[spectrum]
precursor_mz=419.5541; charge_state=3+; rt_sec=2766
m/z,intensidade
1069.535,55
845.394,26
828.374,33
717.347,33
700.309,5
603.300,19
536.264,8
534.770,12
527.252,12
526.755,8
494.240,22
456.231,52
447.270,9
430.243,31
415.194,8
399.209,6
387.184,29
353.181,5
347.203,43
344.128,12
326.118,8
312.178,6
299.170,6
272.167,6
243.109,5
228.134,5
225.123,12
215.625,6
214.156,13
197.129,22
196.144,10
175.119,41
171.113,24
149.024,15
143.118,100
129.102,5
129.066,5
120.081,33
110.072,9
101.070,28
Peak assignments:
* 175.119 = y1 +R
* 312.178 = y2 +H
* 399.209 = y3 +S
* 456.231 = y4 +G
* 603.300 = y5 +F
* 717.347 = y6 +N
* 845.394 = y7 +Q
* 171.113 = b2 +AV
* 299.170 = b3 +Q
* 700.309 = y6-NH3
* 828.374 = y7-NH3
* 534.770 = y9-H2O^2+
* 143.118 = a2
* 228.134 = int(VQ)
* 243.109 = int(QN)
* 101.070 = immonium Q
* 110.072 = immonium H
* 120.081 = immonium F
Best hit: AVQLQNFGSHR
Assignment confidence: 0.99
Formula: C54H85N19O16 | Precursor mass error: -1.3 ppm | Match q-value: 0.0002 | Neutral mass: 1255.640 Da | Stretches of unproven order: A1-V2

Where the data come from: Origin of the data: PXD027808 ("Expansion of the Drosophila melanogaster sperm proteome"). Derived from Drosophila melanogaster. Conditions of this sample: strain: w1118; material: sperm from seminal vesicles; time: 7 days old; medium: cornmeal medium. The protease used was trypsin. MS instrument: Q Exactive.